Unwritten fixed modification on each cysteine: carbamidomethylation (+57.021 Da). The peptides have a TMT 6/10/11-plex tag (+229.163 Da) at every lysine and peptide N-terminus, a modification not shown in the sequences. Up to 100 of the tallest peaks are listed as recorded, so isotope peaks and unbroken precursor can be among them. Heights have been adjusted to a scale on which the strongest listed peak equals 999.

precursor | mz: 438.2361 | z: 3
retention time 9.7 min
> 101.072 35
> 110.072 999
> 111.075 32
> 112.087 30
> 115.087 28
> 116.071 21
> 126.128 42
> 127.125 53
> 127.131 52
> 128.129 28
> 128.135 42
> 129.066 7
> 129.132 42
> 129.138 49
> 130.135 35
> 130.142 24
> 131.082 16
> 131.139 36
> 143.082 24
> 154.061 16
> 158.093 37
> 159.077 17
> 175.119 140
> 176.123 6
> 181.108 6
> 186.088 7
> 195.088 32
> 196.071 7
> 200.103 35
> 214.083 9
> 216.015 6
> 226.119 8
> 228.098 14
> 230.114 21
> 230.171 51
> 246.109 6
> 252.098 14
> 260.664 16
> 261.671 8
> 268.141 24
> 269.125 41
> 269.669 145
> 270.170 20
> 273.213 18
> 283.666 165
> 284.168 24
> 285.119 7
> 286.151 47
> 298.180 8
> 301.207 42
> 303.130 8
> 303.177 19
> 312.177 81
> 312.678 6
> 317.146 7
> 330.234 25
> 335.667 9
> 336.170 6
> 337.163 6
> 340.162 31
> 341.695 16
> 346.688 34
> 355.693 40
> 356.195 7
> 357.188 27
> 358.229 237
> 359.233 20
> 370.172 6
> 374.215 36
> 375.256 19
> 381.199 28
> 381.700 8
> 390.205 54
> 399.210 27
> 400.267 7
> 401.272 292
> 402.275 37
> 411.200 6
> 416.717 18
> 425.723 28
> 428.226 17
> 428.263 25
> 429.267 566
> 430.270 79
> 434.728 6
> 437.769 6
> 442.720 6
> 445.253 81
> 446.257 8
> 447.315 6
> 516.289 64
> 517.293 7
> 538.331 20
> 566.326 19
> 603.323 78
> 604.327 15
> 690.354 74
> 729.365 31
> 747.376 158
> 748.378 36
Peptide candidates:
1) AGAHGSSAAAQR (confidence 99%)
Error: +1.4 ppm
Cleavages seen: 11 of 11
Protein match: Formylglycine-generating enzyme (Sumf1, Q8R0F3)
Residues the ladder does not order: none
Peak assignments: 175.119 -> y1, 303.177 -> y2, 374.215 -> y3, 445.253 -> y4, 516.289 -> y5, 603.323 -> y6, 690.354 -> y7, 747.376 -> y8, 442.720 -> y9²⁺, 301.207 -> b1, 358.229 -> b2, 429.267 -> b3, 566.326 -> b4, 283.666 -> b4²⁺, 312.177 -> b5²⁺, 355.693 -> b6²⁺, 399.210 -> b7²⁺, 434.728 -> b8²⁺, 158.093 -> y1-NH3, 286.151 -> y2-NH3, 357.188 -> y3-NH3, 428.226 -> y4-NH3, 729.365 -> y8-H2O, 346.688 -> b6-H2O²⁺, 390.205 -> b7-H2O²⁺, 425.723 -> b8-H2O²⁺, 273.213 -> a1, 330.234 -> a2, 401.272 -> a3, 538.331 -> a4, 115.087 -> AA-CO internal, 129.066 -> GA internal, 131.082 -> SA-CO internal, 143.082 -> AA internal, 159.077 -> SA internal, 195.088 -> HG internal, 200.103 -> AQ internal, 228.098 -> SSA-H2O internal, 230.114 -> SAA internal, 246.109 -> SSA internal, 303.130 -> GSSA internal, 317.146 -> SSAA internal, 101.072 -> imm Q, 110.072 -> imm H, 112.087 -> imm R-NH3, 230.171 -> whole tag, 126.128 -> tag reporter, 127.125 -> tag reporter, 127.131 -> tag reporter, 128.129 -> tag reporter, 128.135 -> tag reporter, 129.132 -> tag reporter, 129.138 -> tag reporter, 130.135 -> tag reporter, 130.142 -> tag reporter, 131.139 -> tag reporter, 111.075 -> imm H 13C, 176.123 -> y1 13C, 284.168 -> b4²⁺ 13C, 312.678 -> b5²⁺ 13C, 356.195 -> b6²⁺ 13C, 359.233 -> b2 13C, 402.275 -> a3 13C, 430.270 -> b3 13C, 446.257 -> y4 13C, 517.293 -> y5 13C, 604.327 -> y6 13C, 748.378 -> y8 13C

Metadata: The sample was sourced from Mus musculus. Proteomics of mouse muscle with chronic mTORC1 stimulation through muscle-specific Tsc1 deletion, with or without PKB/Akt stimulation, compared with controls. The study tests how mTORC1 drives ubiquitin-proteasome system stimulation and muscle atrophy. Conditions of this sample: material: skeletal muscle. The proteins had been digested by trypsin. The instrument in this experiment was Q Exactive HF.